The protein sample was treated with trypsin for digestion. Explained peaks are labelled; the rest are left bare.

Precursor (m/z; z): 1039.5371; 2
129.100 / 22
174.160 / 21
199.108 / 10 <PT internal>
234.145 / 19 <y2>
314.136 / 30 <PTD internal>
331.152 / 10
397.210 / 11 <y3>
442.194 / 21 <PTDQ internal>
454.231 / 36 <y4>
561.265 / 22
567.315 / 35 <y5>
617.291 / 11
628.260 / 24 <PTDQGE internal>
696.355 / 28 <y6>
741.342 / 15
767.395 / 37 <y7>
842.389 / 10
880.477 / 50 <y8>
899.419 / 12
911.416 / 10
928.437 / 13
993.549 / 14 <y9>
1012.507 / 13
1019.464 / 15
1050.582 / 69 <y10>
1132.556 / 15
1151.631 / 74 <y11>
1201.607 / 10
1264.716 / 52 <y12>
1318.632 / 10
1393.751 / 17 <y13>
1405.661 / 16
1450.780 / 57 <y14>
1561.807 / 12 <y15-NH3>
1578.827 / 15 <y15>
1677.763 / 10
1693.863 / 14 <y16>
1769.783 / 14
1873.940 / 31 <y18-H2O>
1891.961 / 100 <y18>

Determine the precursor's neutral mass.
It comes to 2077.060 Da, via (m/z − 1.00728) × 2.

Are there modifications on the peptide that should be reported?
Nope.

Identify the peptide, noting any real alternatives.
1. VSPTDQGELTGILAELGYSK [0.99]

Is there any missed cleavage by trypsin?
No.